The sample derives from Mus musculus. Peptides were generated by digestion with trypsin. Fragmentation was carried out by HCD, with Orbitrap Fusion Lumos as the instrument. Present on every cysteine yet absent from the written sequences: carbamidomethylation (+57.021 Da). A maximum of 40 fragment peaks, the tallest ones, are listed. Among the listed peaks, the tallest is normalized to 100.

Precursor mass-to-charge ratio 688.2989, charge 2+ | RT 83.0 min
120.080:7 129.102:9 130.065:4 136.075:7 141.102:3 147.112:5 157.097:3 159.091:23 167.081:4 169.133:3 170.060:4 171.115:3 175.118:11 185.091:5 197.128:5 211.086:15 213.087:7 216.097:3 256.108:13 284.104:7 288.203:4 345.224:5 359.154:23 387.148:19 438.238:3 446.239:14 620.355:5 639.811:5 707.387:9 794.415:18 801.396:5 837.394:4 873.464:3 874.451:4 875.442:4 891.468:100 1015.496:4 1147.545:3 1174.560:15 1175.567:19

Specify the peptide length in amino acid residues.
It contains 11 residues.

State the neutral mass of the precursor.
By the relation M = (m/z − 1.00728) × 2, M is 1374.583 Da.

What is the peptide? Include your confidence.
MS(ph)WPSSFQGLR
Chance of being right: 0.99
Could also be: none in contention

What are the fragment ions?
y8+ (891.468) | W immonium (159.091) | b3-H3PO4+ (387.148) | y7+ (794.415) | y8++ (446.239) | y1+ (175.118) | y6+ (707.387) | F immonium (120.080) | int. PS (185.091) | y3+ (345.224) | y5+ (620.355) | int. PS-H2O (167.081) | y2+ (288.203) | int. PS-CO (157.097) | y8-H2O+ (873.464) | int. GL (171.115)

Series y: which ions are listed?
y1, y2, y3, y5, y6, y7 and y8.